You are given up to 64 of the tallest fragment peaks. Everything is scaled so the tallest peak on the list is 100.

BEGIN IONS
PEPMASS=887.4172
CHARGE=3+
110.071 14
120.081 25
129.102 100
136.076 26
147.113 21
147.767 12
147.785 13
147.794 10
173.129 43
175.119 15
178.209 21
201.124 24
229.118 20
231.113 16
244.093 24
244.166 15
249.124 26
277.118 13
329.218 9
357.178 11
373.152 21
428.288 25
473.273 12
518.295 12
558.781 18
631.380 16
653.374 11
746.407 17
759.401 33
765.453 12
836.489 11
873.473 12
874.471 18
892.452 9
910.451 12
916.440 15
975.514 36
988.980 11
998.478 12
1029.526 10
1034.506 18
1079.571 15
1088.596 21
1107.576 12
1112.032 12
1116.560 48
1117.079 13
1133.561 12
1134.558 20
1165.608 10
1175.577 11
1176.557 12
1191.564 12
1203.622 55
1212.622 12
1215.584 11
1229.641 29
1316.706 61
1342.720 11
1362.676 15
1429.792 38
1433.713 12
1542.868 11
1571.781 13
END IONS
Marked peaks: 147.113 is y1 +K | 518.295 is y4 +NKE | 631.380 is y5 +L | 746.407 is y6 +D | 874.471 is y7 +Q | 975.514 is y8 +T | 1088.596 is y9 +L | 1203.622 is y10 +D | 1316.706 is y11 +I | 1429.792 is y12 +I | 1542.868 is y13 +I | 129.102 is y1-H2O | 357.178 is internal NEI
Peptide: [Acetyl]-KVS[Phospho]ET[Phospho]QNEIIIDLTQDLNKEK [medium] / K[Acetyl]VS[Phospho]ET[Phospho]QNEIIIDLTQDLNKEK [very low]
Localization is not certain.
Observed mass: 2659.230 Da

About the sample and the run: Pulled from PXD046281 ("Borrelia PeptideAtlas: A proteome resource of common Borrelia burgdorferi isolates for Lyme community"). Organism(s): Borreliella burgdorferi. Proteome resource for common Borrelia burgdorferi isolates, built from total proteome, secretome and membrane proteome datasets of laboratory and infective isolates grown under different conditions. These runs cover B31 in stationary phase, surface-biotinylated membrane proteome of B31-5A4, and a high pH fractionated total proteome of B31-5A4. Conditions of this sample: run type: fraction series; strain: B31-5A4; extract: total proteome, high pH reversed-phase fractionation; fraction: fraction 2.